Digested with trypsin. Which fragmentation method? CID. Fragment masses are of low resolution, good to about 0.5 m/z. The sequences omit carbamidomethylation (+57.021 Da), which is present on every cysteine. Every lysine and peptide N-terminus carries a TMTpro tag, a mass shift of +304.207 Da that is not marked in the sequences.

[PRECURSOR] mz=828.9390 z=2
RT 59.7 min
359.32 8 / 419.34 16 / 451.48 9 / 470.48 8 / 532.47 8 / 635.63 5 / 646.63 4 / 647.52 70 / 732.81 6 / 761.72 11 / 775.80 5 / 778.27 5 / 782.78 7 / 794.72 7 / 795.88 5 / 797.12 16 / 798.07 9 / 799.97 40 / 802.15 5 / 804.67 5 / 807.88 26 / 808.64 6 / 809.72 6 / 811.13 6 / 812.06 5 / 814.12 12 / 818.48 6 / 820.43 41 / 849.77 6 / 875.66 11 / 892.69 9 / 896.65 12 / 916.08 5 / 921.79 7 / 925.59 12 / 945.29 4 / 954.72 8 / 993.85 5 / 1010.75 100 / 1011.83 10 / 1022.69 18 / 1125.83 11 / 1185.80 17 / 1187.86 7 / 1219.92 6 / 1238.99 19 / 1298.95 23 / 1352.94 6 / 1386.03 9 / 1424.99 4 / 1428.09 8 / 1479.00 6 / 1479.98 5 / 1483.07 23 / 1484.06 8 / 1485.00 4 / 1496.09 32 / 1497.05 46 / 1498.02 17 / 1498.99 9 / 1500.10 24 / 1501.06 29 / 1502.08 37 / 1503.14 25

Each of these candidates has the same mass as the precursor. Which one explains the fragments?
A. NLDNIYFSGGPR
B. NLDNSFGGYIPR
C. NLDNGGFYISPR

C
Matched b and y ions stand at 10 for A, 11 for B and 18 for C.

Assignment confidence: confident, 99%
What each peak is: 1010.75 = y9 | 647.52 = b3 | 820.43 = parent-H2O^2 | 1483.07 = b11 | 1298.95 = b9 | 1238.99 = y11 | 1022.69 = b7 | 1185.80 = b8 | 419.34 = b1 | 896.65 = y8 | 875.66 = b6 | 1125.83 = y10 | 761.72 = b4 | 1011.83 = y9 iso1 | 1386.03 = b10 | 532.47 = b2 | 1484.06 = b11 iso1 | 359.32 = y3 | 782.78 = y6 | 818.48 = b5 | 635.63 = y5